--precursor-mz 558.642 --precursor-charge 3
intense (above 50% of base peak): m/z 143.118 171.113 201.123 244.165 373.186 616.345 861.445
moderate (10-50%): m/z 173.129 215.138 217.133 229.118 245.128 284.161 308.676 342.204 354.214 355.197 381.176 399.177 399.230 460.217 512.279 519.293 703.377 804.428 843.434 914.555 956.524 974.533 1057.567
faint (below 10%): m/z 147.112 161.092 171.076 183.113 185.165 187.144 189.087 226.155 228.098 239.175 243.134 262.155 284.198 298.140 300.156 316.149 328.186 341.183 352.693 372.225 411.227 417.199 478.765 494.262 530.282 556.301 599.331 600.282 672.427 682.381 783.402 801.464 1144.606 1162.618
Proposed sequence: AVIDLSTLGTSPFQPK
Conf.: 99%
Competing matches: none in contention
Calculated monoisotopic mass: 1672.9036 Da
Bond coverage: 14 of 15
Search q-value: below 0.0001
Protein match: DNA topoisomerase (ATP-hydrolyzing) (B9G79_04915, A0A1Z3N696)
Position in protein: 171-186
Species: Bdellovibrio bacteriovorus
Precursor neutral mass: 1672.904 Da
Order not fixed by the main ion series: A1-V2
Peak identities: 143.118: a2, 147.112: y1, 161.092: int ST-CO, 171.076: int ST-H2O, 171.113: b2, 173.129: int LS-CO, 183.113: int LS-H2O, 187.144: int TL-CO, 189.087: int ST, 201.123: int LS, 215.138: int TL, 217.133: int PF-CO, 226.155: y2-H2O, 229.118: int ID, 244.165: y2, 245.128: int PF, 284.198: b3, 298.140: int DLS-H2O, 308.676: y5++, 316.149: int DLS, 328.186: int VID, 342.204: int IDL, 354.214: y3-H2O, 355.197: y3-NH3, 372.225: y3, 373.186: int PFQ, 399.230: b4, 417.199: int DLST, 460.217: int SPFQ, 478.765: y9-H2O++, 519.293: y4, 599.331: b6, 616.345: y5, 682.381: b7-H2O, 703.377: y6, 804.428: y7, 843.434: y8-H2O, 861.445: y8, 956.524: y9-H2O, 974.533: y9, 1057.567: y10-H2O, 1144.606: y11-H2O, 1162.618: y11

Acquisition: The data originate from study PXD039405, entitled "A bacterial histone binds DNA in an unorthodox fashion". Conditions of this sample: organism: Bdellovibrio bacteriovorus; material: cells; extract: whole cell extract; method: Q Exactive, HCD, 120 min gradient. Protease used: trypsin. The technique used to fragment the peptides was HCD.